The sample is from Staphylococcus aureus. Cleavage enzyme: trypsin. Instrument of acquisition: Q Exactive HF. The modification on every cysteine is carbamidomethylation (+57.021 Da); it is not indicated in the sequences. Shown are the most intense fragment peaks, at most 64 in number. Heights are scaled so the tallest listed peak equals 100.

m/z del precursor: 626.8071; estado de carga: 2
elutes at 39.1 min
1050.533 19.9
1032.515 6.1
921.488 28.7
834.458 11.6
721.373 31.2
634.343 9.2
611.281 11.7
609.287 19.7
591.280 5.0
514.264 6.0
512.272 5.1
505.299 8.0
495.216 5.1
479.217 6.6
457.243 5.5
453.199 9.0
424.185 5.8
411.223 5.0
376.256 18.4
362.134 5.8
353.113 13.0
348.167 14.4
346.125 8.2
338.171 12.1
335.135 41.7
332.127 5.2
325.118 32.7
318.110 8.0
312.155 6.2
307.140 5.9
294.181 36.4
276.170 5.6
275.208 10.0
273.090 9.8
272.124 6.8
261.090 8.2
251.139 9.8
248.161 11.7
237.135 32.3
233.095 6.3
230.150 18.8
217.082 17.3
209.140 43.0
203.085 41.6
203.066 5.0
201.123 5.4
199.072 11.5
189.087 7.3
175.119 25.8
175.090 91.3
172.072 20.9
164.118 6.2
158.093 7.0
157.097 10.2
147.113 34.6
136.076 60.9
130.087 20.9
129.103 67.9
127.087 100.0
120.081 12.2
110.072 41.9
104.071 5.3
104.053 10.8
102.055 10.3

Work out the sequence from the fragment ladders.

Precursor at m/z 626.8071 and 2+, hence neutral mass 1251.600 Da.

Stepping through the y ions from the C-terminus, beginning from water plus a proton (19.018):
y1 147.113: +128.095 = K
y2 275.208: +128.095 = K
y3 376.256: +101.048 = T
y4 505.299: +129.043 = E
y5 634.343: +129.044 = E
y6 721.373: +87.030 = S
y7 834.458: +113.085 = L/I
y8 921.488: +87.030 = S
y9 1050.533: +129.045 = E
Mass difference, last y ion to MH+: 202.07 = possibly A + M, or D + S (order not shown)

Take a proton (1.007) as the start and read the b series from the N-terminus:
b2 203.085: +202.078 = possibly A + M, or D + S, or T + T (order not shown)
b3 332.127: +129.042 = E

Putting the steps together: [202.078]ESLSEETKK. This is not a full sequence. Leu and Ile weigh the same, so both are written L.

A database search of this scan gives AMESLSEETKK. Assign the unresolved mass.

202.078 = AM (calculated 202.078)
The peptide's calculated mass is 1251.602 Da.

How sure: near certain, 99%
Assigned peaks: 102.055 = E immonium | 104.053 = M immonium | 129.103 = y1-18 | 130.087 = y1-17 | 147.113 = y1 | 175.090 = a2 | 203.085 = b2 | 275.208 = y2 | 332.127 = b3 | 346.125 = int. SEE | 376.256 = y3 | 505.299 = y4 | 634.343 = y5 | 721.373 = y6 | 834.458 = y7 | 921.488 = y8 | 1032.515 = y9-18 | 1050.533 = y9